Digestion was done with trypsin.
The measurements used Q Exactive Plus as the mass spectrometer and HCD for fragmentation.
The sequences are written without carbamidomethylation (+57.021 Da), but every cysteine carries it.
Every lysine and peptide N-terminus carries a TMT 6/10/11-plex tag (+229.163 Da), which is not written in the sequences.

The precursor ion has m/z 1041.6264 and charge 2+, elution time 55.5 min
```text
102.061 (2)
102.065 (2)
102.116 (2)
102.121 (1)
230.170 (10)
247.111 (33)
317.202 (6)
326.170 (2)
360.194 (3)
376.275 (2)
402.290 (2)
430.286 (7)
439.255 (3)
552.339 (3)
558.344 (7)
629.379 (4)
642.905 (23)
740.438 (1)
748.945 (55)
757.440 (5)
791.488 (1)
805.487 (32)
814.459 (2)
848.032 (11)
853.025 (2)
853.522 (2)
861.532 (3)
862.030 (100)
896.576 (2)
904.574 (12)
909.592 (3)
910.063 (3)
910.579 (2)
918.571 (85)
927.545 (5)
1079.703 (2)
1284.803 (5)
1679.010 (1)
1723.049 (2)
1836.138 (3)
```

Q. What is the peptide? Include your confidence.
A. SIQAQGIKPDLLIPM - confident

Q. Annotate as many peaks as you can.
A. 247.111 is y2; 360.194 is y3; 317.202 is b1; 430.286 is b2; 558.344 is b3; 629.379 is b4; 757.440 is b5; 814.459 is b6; 927.545 is b7; 1284.803 is b8; 642.905 is b8++; 748.945 is b10++; 805.487 is b11++; 1723.049 is b12; 862.030 is b12++; 1836.138 is b13; 918.571 is b13++; 740.438 is b10-NH3++; 853.025 is b12-H2O++; 853.522 is b12-NH3++; 910.063 is b13-NH3++; 402.290 is a2; 326.170 is internal PDL; 439.255 is internal PDLL; 552.339 is internal PDLLI; 230.170 is whole tag

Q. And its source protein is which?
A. S41 family peptidase (E8L03_06145, A0ABX6NFZ7), residues 341 to 355 (shared; other genes: 1).